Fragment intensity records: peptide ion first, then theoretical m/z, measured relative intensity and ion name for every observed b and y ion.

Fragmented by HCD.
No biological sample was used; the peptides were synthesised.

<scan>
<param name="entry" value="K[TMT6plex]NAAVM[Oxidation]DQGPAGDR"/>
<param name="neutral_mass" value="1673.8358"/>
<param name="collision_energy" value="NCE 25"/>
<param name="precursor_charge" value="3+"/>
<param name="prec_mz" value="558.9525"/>
<mass>175.119 236.658 258.132 272.176 286.643 290.146 307.695 347.167 357.229 418.204 430.747 472.308 481.703 488.260 515.257 531.238 543.345 552.289</mass>
<rel>21 6 9 46 1 4 33 23 16 6 11 58 13 5 43 7 100 1</rel>
<annotation>"y1" "b2^2" "y5^2" "b3^2" "y6^2" "y2" "b4^2" "y3" "b5^2" "y4" "b6^2" "b2" "y9^2" "b7^2" "y5" "y10^2" "b3" "b8^2"</annotation>
</scan>

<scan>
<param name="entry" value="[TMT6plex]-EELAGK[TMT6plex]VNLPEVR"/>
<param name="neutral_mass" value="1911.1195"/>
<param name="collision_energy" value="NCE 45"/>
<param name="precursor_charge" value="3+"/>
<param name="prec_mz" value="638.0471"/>
<mass>175.119 274.187 359.213 403.230 488.255 500.283 543.832 593.366 601.339 613.367 620.882 650.387 656.401 672.377 706.929 712.943 727.410 729.398 777.464 819.977 826.478 869.511 1086.656 1240.757 1311.795</mass>
<rel>82 100 34 2 54 27 35 15 29 10 3 53 4 19 7 3 11 12 3 2 9 2 3 3 3</rel>
<annotation>"y1" "y2" "b1" "y3" "b2" "y4" "b6^2" "b7^2" "b3" "y5" "y9^2" "b8^2" "y10^2" "b4" "b9^2" "y11^2" "y6" "b5" "y12^2" "b11^2" "y7" "b12^2" "b6" "y9" "y10"</annotation>
</scan>

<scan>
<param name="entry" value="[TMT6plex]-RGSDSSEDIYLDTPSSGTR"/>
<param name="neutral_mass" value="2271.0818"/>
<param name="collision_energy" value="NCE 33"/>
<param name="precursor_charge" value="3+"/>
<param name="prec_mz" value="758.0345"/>
<mass>175.119 302.656 323.180 333.188 353.180 410.212 420.220 474.733 507.252 532.246 588.788 604.305 605.309 645.352 670.320 705.353 726.862 784.375 820.380 834.899 933.464 948.458 1063.485 1096.527 1176.569 1209.611 1324.638 1339.633</mass>
<rel>2 4 14 1 2 1 1 6 3 100 37 25 6 3 37 25 13 28 30 6 17 2 10 12 6 4 1 2</rel>
<annotation>"y1" "y6^2" "b4^2" "y3" "y7^2" "b6^2" "y4" "b7^2" "y5" "b8^2" "b9^2" "y6" "y11^2" "b4" "b10^2" "y7" "b11^2" "b12^2" "y8" "b13^2" "y9" "b7" "b8" "y10" "b9" "y11" "y12" "b10"</annotation>
</scan>

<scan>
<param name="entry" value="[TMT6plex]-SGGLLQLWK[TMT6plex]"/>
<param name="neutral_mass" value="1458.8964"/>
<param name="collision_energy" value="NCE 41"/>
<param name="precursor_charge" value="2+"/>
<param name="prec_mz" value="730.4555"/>
<mass>317.202 374.224 376.276 431.245 544.329 562.355 657.413 675.439 785.472 803.498 898.556 916.582 1029.666 1084.635 1086.687 1143.709</mass>
<rel>26 14 78 55 95 73 66 43 100 19 32 12 2 6 3 5</rel>
<annotation>"b1" "b2" "y1" "b3" "b4" "y2" "b5" "y3" "b6" "y4" "b7" "y5" "y6" "b8" "y7" "y8"</annotation>
</scan>